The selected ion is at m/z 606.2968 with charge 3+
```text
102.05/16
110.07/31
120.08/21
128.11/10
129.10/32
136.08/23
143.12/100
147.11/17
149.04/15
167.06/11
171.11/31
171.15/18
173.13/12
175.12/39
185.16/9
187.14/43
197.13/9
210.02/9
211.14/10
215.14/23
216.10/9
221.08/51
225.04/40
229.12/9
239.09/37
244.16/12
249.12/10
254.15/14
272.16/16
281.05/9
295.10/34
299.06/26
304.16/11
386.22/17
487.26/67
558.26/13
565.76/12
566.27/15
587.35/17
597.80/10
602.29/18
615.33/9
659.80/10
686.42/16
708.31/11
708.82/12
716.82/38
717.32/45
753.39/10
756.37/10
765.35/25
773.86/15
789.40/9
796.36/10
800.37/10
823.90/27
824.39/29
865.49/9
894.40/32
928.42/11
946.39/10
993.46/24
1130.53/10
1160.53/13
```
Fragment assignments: 175.12 is y1 +R, 386.22 is y3 +PN, 487.26 is y4 +T, 602.29 is y5 +D, 765.35 is y6 +Y, 894.40 is y7 +E, 993.46 is y8 +V, 1130.53 is y9 +H, 565.76 is y9++, 659.80 is y11++ +TS, 716.82 is y12++ +N, 171.11 is b2 +GI, 272.16 is b3 +T, 708.31 is y12-NH3++, 254.15 is b3-H2O, 143.12 is a2, 244.16 is a3, 187.14 is internal-IT-CO, 197.13 is internal-IT-H2O, 215.14 is internal-IT, 216.10 is internal-NT, 229.12 is internal-VE, 102.05 is imm. E, 110.07 is imm. H, 136.08 is imm. Y, 566.27 is y9++ iso1, 708.82 is y12-NH3++ iso1, 717.32 is y12++ iso1
Top hit: GITINTSHVEYDTPNR [confident, 99%]
PTMs: none; Calculated mass: 1815.8751 Da; Explained intensity: 54%

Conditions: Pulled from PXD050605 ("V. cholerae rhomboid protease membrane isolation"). The material is from Vibrio cholerae O1 biovar El Tor str. N16961. Sample details: strain: N16961; material: membrane fraction; fraction: gel band 10. The proteins were cleaved with trypsin. The spectra were recorded on Orbitrap Fusion Lumos.